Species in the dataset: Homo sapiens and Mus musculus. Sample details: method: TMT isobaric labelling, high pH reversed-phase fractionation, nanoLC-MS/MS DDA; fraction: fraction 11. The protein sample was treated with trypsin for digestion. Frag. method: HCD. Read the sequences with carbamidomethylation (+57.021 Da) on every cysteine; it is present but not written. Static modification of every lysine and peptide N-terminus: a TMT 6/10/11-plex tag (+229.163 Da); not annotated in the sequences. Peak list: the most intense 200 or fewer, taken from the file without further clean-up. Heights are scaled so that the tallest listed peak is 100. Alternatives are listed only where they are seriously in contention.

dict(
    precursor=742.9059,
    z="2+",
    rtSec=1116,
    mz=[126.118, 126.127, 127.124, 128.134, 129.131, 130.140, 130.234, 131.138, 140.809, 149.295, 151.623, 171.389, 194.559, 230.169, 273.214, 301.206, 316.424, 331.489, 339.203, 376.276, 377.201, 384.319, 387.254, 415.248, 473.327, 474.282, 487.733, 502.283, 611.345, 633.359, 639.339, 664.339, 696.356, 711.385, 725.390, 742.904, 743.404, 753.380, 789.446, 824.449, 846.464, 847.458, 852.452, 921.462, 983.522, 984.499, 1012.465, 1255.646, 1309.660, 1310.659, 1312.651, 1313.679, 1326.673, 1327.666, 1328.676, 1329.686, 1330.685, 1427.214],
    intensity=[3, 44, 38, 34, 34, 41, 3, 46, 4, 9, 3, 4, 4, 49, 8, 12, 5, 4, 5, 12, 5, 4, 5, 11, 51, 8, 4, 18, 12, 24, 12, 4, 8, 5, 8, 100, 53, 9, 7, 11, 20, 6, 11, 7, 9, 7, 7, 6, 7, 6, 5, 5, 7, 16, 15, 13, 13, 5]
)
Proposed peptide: ANSHGGVCPK
Conf.: 99%
Mods: only the fixed ones | Chemical formula: C57[13C]8H107N17[15N]2O18S | Calculated monoisotopic mass: 1483.7971 Da | Precursor mass error: +0.1 ppm | Bond coverage: 9 of 9 | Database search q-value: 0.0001 | Precursor neutral mass: 1483.797 Da | Stretches of unproven order: none
Explained peaks:
* 376.276 = y1 +K
* 473.327 = y2 +P
* 633.359 = y3 +C
* 789.446 = y5 +GV
* 846.464 = y6 +G
* 983.522 = y7 +H
* 301.206 = b1 +A
* 415.248 = b2 +N
* 502.283 = b3 +S
* 639.339 = b4 +H
* 696.356 = b5 +G
* 753.380 = b6 +G
* 377.201 = b6++
* 852.452 = b7 +V
* 1012.465 = b8 +C
* 273.214 = a1
* 387.254 = a2
* 474.282 = a3
* 611.345 = a4
* 725.390 = a6
* 824.449 = a7
* 742.904 = p++
* 230.169 = cleaved tag
* 126.118 = reporter ion
* 126.127 = reporter ion
* 127.124 = reporter ion
* 128.134 = reporter ion
* 129.131 = reporter ion
* 130.140 = reporter ion
* 131.138 = reporter ion
* 743.404 = p++ M+1